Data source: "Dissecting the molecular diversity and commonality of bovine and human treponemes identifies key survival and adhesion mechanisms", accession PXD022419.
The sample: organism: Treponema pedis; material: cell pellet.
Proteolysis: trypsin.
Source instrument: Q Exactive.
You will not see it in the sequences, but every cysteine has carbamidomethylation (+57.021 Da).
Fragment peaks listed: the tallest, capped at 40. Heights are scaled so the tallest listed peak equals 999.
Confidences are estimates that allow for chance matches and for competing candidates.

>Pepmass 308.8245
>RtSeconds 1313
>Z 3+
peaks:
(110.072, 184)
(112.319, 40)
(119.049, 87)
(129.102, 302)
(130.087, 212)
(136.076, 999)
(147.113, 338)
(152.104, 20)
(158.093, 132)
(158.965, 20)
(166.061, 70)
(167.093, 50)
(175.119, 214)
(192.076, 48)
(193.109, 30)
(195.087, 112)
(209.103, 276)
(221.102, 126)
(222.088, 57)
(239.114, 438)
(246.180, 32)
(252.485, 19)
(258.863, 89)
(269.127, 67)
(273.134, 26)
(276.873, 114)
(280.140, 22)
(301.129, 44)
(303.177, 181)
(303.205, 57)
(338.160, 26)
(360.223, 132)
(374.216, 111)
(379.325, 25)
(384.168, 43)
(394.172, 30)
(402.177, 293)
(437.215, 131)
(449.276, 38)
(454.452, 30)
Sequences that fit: {"THYYGGVK": "near certain"}
Mods: none
Molecular formula: C43H61N11O12
Calculated mass: 923.4501 Da
Cleavages seen: 6 of 7
Source protein: M18 family aminopeptidase (TPE_1815, S6A8R5)
Location: 125-132
Neutral mass: 923.452 Da
Peaks accounted for:
| m/z | ion |
|---|---|
| 147.11 | y1 |
| 246.18 | y2 |
| 303.21 | y3 |
| 152.10 | y3^2 |
| 360.22 | y4 |
| 239.11 | b2 |
| 402.18 | b3 |
| 129.10 | y1-18 |
| 130.09 | y1-17 |
| 221.10 | b2-18 |
| 384.17 | b3-18 |
| 273.13 | int HY-28 |
| 301.13 | int HY |
| 110.07 | imm(H) |
| 136.08 | imm(Y) |